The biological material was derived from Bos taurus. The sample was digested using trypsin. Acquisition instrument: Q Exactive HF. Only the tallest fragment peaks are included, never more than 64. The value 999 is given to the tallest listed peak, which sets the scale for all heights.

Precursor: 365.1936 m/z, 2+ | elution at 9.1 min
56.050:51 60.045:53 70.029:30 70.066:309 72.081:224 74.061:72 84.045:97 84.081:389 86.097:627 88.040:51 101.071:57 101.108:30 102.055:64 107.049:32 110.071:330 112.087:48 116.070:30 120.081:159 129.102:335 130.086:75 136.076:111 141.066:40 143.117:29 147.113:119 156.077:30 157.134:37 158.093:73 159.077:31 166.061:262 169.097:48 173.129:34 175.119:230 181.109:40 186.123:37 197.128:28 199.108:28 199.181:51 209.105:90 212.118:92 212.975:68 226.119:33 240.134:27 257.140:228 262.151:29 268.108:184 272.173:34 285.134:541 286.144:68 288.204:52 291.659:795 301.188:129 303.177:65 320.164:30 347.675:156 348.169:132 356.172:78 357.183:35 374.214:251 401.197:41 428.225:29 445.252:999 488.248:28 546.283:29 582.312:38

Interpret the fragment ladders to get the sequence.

The precursor is at m/z 365.1936, its charge is 2+, and its neutral mass is 728.373 Da.

y series, reading in from the C-terminus, initial value water plus a proton (19.018):
y1 175.119: +156.101 = R
y 303.177: +128.058 = possibly Q, or A + G (order not shown)
y 374.214: +71.037 = A
y 445.252: +71.038 = A
y 582.312: +137.060 = H
MH+ exceeds the last y ion by 147.07, corresponding to F

b series, read from the N-terminus, starting from a proton (1.007):
b2 285.134: +284.127 = possibly F + H (order not shown)
b3 356.172: +71.038 = A

What the steps support is FHAA{128.058}R; they leave the rest open.

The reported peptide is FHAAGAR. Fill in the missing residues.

Gap 128.058 -> GA (128.059)
Its calculated mass is 728.372 Da, and the precursor gives 728.373.

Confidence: almost certain
Marked peaks: y1 at 175.119, y3 at 303.177, y4 at 374.214, y5 at 445.252, y6 at 582.312, y6++ at 291.659, b2 at 285.134, b3 at 356.172, y1-NH3 at 158.093, y5-NH3 at 428.225, a2 at 257.140, internal HA-CO at 181.109, internal HA at 209.105, immonium H at 110.071, immonium R-NH3 at 112.087, immonium F at 120.081